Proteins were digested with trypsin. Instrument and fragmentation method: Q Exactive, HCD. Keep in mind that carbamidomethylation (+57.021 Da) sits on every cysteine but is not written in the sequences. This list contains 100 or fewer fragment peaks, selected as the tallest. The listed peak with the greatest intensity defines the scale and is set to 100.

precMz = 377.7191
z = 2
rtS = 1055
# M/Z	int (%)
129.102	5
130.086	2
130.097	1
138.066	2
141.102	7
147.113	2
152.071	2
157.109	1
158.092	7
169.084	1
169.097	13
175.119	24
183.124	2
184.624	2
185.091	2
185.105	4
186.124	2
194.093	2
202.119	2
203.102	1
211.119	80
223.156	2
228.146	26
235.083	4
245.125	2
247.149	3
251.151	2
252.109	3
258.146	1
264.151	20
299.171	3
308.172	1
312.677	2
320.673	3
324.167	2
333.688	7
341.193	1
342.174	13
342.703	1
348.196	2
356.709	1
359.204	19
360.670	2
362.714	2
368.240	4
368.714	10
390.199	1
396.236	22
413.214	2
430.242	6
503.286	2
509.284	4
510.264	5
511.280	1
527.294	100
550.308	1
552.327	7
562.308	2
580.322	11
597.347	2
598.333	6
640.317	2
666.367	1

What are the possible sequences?
ARPAPSR [almost certain]

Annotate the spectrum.
internal-PA-CO 141.102
y1-H2O 157.109
y1-NH3 158.092
internal-PA 169.097
y1 175.119
internal-PS 185.091
b2-NH3 211.119
b2 228.146
y2-NH3 245.125
b5^2 247.149
y5^2 264.151
b3-NH3 308.172
y6-NH3^2 333.688
y3-H2O 341.193
y3-NH3 342.174
y3 359.204
a4 368.240
parent-H2O^2 368.714
b4 396.236
y4-NH3 413.214
y4 430.242
y5-H2O 509.284
y5-NH3 510.264
y5 527.294
a6 552.327
b6-H2O 562.308
b6 580.322
y6-NH3 666.367